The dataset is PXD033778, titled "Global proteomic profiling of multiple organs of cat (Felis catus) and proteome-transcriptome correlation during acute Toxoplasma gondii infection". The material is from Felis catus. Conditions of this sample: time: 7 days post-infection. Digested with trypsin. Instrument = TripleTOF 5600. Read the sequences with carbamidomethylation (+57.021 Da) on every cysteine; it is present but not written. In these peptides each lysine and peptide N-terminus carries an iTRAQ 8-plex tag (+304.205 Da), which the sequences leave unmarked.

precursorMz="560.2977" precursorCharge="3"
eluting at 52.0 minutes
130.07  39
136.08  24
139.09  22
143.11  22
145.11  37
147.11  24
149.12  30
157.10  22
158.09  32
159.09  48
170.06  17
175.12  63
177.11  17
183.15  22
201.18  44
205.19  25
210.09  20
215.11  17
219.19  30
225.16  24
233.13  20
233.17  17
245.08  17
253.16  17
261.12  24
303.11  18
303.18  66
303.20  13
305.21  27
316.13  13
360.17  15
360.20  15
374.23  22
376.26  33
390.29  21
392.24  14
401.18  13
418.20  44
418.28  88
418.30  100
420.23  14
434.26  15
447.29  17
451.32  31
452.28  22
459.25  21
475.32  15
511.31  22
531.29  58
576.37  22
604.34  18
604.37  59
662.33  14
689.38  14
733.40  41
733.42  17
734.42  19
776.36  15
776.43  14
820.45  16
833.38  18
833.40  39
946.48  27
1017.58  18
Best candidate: LWEIGNMLDAGR [confident]
Error: -6.1 ppm | Intensity explained: 39% | Bonds covered: 9 of 11 | From protein: Hemicentin 1 (HMCN1, A0ABI7WK09) | Location: 2720-2731 | Taxon: Felis catus | Observed mass: 1677.871 Da | Order not fixed by the main ion series: G5-N6, A10-G11
Fragment assignments: y1-17 = 158.09 | imm(W) = 159.09 | y1 = 175.12 | y2-17 = 215.11 | y3 = 303.18 | cleaved tag = 305.21 | a1 = 390.29 | y4-17 = 401.18 | y4 = 418.20 | b1 = 418.30 | y5 = 531.29 | a2 = 576.37 | b2 = 604.37 | y6 = 662.33 | b3 = 733.42 | y8 = 833.40 | y9 = 946.48 | b6 = 1017.58